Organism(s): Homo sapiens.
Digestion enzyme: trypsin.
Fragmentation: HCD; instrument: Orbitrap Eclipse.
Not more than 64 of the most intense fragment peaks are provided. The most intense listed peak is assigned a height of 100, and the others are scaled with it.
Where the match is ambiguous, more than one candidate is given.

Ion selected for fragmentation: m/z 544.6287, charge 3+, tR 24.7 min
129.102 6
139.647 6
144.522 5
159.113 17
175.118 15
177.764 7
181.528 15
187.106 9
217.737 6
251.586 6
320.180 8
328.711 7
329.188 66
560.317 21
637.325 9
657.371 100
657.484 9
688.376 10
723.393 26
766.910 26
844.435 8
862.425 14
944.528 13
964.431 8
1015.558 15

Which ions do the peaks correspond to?
175.118	y1 +R
560.317	y5
657.371	y6 +P
329.188	y6++
944.528	y9 +SSL
1015.558	y10 +A
723.393	y15++
766.910	y16++ +S
187.106	b2 +VS
688.376	b8
862.425	b10 +SS
320.180	y6-H2O++
159.113	a2

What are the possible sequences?
#1 VSAGSSKASSLPGSLQR (prob. 0.99)

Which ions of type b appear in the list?
b2, b8 and b10.

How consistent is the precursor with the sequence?
Referenced to the computed m/z of 544.6286, the error is +0.3 ppm.

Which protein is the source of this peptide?
CLIP-associating protein 2 (CLASP2, O75122), residues 351 to 367.